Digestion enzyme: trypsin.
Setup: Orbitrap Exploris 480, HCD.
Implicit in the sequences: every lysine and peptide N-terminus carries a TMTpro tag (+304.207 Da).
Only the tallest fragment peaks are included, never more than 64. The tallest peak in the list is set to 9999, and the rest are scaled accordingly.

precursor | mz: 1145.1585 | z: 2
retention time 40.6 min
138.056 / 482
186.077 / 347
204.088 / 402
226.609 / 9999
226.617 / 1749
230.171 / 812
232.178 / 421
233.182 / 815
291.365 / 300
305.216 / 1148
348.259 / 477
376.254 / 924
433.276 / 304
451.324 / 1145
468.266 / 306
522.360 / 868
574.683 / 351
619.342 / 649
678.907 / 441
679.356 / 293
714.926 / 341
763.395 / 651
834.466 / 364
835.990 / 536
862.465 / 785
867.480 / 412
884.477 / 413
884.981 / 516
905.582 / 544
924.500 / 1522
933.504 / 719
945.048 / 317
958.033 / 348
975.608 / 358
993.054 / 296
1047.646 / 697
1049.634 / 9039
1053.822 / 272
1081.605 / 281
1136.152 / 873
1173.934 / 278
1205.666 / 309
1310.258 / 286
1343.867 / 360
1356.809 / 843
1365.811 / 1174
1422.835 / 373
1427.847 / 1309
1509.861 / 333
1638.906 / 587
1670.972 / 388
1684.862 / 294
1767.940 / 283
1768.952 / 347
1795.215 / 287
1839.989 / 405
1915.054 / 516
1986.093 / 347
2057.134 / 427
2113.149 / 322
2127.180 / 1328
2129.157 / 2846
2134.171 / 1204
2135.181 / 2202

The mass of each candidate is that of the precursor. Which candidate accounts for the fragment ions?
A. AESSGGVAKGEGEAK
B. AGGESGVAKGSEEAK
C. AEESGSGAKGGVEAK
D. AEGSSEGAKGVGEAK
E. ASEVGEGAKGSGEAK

Select B (AGGESGVAKGSEEAK).

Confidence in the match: almost certain
Fragment ions: 451.324 y1 | 522.360 y2 | 867.480 y5 | 924.500 y6 | 1356.809 y7 | 678.907 y7^2 | 1427.847 y8 | 1670.972 y11 | 835.990 y11^2 | 376.254 b1 | 433.276 b2 | 619.342 b4 | 763.395 b6 | 862.465 b7 | 933.504 b8 | 1365.811 b9 | 1422.835 b10 | 1509.861 b11 | 1638.906 b12 | 1767.940 b13 | 884.477 b13^2 | 348.259 a1 | 834.466 a7 | 1136.152 parent-H2O^2 | 305.216 cleaved tag | 884.981 b13^2 13C | 1768.952 b13 13C